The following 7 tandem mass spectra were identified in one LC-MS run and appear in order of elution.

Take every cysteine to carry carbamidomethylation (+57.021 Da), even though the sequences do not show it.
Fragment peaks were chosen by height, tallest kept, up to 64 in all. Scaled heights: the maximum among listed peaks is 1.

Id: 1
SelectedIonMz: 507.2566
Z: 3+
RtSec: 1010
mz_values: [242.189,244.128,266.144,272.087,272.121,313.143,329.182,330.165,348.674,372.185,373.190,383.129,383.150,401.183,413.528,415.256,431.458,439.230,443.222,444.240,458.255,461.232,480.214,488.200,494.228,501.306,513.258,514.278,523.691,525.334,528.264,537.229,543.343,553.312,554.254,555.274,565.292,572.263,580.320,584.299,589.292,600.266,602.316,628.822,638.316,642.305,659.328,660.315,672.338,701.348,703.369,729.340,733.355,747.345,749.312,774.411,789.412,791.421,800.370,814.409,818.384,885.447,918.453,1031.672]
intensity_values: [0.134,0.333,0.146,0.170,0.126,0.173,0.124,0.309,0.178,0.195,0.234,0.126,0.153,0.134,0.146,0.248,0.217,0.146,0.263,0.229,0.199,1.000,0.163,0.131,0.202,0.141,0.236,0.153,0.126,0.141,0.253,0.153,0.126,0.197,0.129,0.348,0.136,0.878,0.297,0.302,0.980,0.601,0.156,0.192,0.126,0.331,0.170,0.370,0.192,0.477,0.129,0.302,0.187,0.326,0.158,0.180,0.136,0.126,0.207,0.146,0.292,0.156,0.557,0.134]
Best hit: ASSDKLESIQAENK
Confidence: 0.90
Bond coverage: 6 of 13
Peak identities: {"y4": 461.232, "y5": 589.292, "y7": 789.412, "y8": 918.453, "y10^2+": 580.320, "b6": 602.316, "b8": 818.384, "y2-17": 244.128, "y3-18": 372.185, "y4-18": 443.222, "y5-17": 572.263, "y11-18^2+": 628.822, "y12-18^2+": 672.338, "b6-18": 584.299, "b8-18": 800.370, "b8-17^2+": 401.183, "SIQ internal": 329.182, "LES internal": 330.165}

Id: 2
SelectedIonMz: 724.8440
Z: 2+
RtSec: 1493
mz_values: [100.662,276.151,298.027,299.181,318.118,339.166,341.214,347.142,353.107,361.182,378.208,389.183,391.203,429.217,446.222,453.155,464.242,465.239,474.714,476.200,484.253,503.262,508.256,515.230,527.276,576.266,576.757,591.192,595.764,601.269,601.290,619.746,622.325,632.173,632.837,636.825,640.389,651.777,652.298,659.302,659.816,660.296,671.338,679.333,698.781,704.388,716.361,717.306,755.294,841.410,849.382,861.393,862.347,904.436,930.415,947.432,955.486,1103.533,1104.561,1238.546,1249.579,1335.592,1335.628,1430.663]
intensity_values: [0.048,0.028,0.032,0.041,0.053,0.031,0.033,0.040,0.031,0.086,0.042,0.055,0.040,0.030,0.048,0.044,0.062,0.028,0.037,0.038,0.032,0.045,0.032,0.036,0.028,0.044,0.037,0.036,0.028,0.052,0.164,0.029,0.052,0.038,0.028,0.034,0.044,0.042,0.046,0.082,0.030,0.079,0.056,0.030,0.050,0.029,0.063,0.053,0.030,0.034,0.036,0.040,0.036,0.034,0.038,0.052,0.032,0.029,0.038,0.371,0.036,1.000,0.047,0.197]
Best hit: IPSGFSCVHSETK
Confidence: 0.98
Bond coverage: 7 of 12
Peak identities: {"y4": 464.242, "y5": 601.290, "y8": 947.432, "y10^2+": 576.266, "y11": 1238.546, "y12": 1335.592, "b11^2+": 601.269, "y4-18": 446.222, "y8-17": 930.415, "y12-18^2+": 659.302, "b5-18": 484.253, "PSGF internal": 389.183}

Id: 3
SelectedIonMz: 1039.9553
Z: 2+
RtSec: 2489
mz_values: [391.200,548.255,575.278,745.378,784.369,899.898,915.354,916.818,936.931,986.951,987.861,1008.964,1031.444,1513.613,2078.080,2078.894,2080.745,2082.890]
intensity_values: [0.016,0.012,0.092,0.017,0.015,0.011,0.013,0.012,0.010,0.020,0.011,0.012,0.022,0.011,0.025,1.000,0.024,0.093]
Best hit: SGHGQVAFM[Oxidation]CQDGIPSSER
Confidence: 0.90
Bond coverage: 5 of 18
Peak identities: {"y3": 391.200, "y5": 575.278, "y7": 745.378, "y13": 1513.613, "b8": 784.369, "b6-18": 548.255, "parent-17^2+": 1031.444, "parent": 2078.894}

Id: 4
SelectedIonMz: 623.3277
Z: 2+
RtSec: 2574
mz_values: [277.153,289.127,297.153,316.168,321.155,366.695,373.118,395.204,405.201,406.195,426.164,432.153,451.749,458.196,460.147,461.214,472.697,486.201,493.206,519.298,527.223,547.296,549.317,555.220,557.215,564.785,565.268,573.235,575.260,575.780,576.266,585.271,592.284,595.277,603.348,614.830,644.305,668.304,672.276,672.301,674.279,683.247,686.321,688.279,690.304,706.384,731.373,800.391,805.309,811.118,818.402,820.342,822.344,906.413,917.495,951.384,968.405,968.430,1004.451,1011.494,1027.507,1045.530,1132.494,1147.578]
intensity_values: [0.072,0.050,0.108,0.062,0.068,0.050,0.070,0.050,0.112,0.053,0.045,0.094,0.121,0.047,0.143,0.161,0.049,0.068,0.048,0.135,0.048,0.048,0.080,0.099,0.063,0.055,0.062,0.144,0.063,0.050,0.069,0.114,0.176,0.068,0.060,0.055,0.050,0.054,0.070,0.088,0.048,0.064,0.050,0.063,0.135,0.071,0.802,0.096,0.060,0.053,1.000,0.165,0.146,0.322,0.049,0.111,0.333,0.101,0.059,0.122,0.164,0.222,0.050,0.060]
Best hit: VTNLSPDCIVK
Confidence: 0.90
Bond coverage: 4 of 10
Peak identities: {"y4": 519.298, "y6": 731.373, "y7": 818.402, "y9": 1045.530, "y7-18": 800.391, "y9-18": 1027.507, "y10-18^2+": 564.785, "b3-18": 297.153, "PDC internal": 373.118, "SPDC internal": 460.147, "PDCI internal": 486.201, "PDCIV internal": 585.271}

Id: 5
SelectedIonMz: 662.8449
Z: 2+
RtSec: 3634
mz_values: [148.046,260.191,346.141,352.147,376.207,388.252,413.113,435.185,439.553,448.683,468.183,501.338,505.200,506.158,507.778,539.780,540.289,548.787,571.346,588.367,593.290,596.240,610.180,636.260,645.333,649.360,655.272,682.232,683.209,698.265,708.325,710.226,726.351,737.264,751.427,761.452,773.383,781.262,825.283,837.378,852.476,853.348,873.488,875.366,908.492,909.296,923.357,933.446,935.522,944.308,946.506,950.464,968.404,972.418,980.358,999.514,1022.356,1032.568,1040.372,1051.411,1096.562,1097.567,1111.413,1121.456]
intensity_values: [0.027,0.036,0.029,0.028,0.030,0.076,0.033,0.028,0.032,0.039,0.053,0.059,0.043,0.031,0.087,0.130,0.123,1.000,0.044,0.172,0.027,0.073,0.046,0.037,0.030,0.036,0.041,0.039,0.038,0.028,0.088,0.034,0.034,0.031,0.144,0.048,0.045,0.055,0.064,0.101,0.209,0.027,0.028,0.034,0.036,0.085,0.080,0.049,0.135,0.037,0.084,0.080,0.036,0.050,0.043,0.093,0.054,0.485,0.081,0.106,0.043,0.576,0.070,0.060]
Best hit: DIPM[Oxidation]TYSLQLK
Confidence: 0.99
Bond coverage: 8 of 10
Peak identities: {"y2": 260.191, "y3": 388.252, "y4": 501.338, "y5": 588.367, "y6": 751.427, "y7": 852.476, "y8": 999.514, "y9": 1096.562, "y9^2+": 548.787, "y5-17": 571.346, "y9-64": 1032.568, "y9-18^2+": 539.780, "PM[Oxidation]T internal": 346.141, "TYS internal": 352.147}

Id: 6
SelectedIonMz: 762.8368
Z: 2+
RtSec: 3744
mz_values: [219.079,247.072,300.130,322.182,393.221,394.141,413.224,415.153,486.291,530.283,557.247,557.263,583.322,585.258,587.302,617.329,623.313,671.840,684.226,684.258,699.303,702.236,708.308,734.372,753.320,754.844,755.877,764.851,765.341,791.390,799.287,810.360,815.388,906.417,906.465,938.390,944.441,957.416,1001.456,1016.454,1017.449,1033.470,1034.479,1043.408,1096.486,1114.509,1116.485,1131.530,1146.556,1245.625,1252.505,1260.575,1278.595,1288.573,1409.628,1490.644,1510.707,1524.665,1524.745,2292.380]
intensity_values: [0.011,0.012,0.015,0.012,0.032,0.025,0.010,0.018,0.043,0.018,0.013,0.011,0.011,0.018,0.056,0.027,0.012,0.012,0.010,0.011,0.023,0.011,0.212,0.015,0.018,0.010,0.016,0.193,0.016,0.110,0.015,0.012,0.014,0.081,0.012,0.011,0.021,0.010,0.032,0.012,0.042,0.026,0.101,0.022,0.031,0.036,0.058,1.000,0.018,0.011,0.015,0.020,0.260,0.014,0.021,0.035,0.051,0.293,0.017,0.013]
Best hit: DMFPQDGFGHAFR
Confidence: 0.99
Bond coverage: 11 of 12
Peak identities: {"y2": 322.182, "y3": 393.221, "y4": 530.283, "y5": 587.302, "y6": 734.372, "y7": 791.390, "y8": 906.417, "y9": 1034.479, "y10": 1131.530, "y11": 1278.595, "y12": 1409.628, "b2": 247.072, "b3": 394.141, "y9-18": 1016.454, "y9-17": 1017.449, "y10-17": 1114.509, "y10-18^2+": 557.263, "y11-18": 1260.575, "a2": 219.079, "parent": 1524.665}

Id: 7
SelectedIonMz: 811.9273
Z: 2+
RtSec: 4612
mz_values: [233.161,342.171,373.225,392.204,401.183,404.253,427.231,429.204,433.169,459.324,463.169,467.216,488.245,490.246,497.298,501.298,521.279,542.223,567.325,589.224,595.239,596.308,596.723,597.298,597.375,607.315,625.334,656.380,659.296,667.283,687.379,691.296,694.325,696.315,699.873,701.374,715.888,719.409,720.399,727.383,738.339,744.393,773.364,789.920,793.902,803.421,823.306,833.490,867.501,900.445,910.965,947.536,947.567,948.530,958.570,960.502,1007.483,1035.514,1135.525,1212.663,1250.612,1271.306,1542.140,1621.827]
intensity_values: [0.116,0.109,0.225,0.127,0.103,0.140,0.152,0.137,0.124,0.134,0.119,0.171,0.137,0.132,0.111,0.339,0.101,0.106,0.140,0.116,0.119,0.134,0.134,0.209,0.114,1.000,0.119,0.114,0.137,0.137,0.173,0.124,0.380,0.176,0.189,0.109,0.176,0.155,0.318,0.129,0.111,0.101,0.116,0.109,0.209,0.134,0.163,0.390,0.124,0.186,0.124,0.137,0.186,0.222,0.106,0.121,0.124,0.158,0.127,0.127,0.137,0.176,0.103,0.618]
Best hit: VYQDGLNLIFSPTR
Confidence: 0.90
Bond coverage: 5 of 13
Peak identities: {"y3": 373.225, "y5": 607.315, "y6": 720.399, "y7": 833.490, "y8": 947.536, "b6-17": 659.296, "parent-17^2+": 803.421}

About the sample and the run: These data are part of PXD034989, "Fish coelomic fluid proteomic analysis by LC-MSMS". Proteins were subjected to digestion with trypsin. The instrument in this experiment was timsTOF Pro.